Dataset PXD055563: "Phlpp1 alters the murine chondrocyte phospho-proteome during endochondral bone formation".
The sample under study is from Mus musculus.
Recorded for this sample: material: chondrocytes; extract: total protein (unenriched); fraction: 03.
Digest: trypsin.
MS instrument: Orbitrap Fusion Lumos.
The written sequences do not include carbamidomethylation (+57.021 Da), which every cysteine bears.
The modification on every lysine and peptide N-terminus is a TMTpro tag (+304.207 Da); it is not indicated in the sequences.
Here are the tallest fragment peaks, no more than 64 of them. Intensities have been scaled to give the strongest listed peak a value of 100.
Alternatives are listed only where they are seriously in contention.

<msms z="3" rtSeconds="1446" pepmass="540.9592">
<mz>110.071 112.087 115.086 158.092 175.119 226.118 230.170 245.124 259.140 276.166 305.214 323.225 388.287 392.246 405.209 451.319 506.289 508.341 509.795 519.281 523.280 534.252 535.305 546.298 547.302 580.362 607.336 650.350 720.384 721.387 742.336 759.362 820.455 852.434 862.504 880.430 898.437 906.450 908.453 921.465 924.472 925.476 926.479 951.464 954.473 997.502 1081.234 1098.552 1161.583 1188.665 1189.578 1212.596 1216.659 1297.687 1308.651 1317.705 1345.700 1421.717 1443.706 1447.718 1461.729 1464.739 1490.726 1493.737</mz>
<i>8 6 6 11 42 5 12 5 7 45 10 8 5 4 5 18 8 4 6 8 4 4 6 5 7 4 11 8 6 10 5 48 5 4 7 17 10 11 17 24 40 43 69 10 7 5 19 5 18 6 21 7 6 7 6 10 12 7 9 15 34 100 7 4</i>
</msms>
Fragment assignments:
175.119  y1+ +R
276.166  y2+ +T
405.209  y3+ +E
534.252  y4+ +E
759.362  y6+ +PQ
392.246  b1+ +S
506.289  b2+ +N
607.336  b3+ +T
862.504  b5+ +VR
1216.659  b8+ +PQE
1345.700  b9+ +E
158.092  y1-NH3+
259.140  y2-NH3+
742.336  y6-NH3+
898.437  y7-NH3+
997.502  y8-NH3+
1098.552  y9-NH3+
1212.596  y10-NH3+
535.305  b7-H2O++
1188.665  a8+
1317.705  a9+
112.087  R-NH3 immonium
305.214  cleaved tag
Leading candidate: SNTVRPQEETR (99%)
Mods: only the fixed ones
Elemental formula: C60[13C]7H114N20[15N]2O24
Bond coverage: 8 of 10
Precursor neutral mass: 1619.856 Da
Stretches of unproven order: V4-R5, P6-Q7